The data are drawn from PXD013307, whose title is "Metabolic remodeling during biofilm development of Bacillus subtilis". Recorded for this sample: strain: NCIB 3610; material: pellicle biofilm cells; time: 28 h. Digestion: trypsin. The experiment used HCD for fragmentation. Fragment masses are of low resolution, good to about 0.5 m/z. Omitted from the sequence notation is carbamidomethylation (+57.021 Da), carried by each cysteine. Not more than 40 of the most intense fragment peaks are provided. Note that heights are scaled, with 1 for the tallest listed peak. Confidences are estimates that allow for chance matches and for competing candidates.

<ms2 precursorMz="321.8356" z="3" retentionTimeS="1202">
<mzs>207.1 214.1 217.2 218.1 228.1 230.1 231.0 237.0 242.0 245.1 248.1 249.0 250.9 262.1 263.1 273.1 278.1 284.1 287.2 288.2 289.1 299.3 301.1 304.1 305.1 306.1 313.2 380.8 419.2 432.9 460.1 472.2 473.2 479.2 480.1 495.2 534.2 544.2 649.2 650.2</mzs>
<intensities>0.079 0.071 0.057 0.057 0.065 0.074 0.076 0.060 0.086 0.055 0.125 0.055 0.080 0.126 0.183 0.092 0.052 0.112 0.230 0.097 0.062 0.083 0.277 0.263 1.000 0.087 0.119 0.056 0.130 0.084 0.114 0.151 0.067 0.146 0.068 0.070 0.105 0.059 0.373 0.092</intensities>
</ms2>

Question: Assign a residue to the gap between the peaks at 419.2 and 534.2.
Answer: Observed 115.0, residue mass 115.0, matched to aspartate (D).

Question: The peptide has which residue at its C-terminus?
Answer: That is arginine (R).

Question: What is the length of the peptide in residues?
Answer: Peptide length = 8 residues.

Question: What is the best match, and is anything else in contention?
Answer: VSKDDIMR [confident, 99%]

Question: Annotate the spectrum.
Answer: 419.2: y3, 534.2: y4, 649.2: y5, 432.9: y7(2+), 273.1: b5(2+), 287.2: a3, 650.2: y5 iso1